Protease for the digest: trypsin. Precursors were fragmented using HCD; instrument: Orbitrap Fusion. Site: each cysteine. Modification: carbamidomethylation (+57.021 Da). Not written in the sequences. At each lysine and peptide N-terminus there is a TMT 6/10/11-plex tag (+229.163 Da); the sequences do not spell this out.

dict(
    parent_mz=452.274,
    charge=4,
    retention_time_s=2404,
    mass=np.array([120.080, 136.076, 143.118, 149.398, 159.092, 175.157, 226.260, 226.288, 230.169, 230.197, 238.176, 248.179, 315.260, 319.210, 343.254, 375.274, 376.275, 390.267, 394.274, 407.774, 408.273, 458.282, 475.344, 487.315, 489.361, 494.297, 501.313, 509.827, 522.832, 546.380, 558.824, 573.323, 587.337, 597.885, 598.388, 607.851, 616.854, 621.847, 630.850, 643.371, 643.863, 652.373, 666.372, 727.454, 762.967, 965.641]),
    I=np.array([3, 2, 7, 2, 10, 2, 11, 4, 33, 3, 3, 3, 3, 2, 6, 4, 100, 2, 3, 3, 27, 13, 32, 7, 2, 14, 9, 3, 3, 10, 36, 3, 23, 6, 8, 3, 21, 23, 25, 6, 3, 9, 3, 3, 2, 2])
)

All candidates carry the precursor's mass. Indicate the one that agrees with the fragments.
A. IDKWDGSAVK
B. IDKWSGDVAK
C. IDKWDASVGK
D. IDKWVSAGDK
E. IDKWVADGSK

Best fit: A

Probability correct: 99%
Annotation: 159.092 [imm W], 230.169 [intact tag], 238.176 [y2++], 315.260 [a1+], 343.254 [b1+], 376.275 [y1+], 408.273 [b3++], 458.282 [b2+], 475.344 [y2+], 501.313 [b4++], 546.380 [y3+], 558.824 [b5++], 587.337 [b6++], 621.847 [b7-H2O++], 630.850 [b7++], 666.372 [b8++]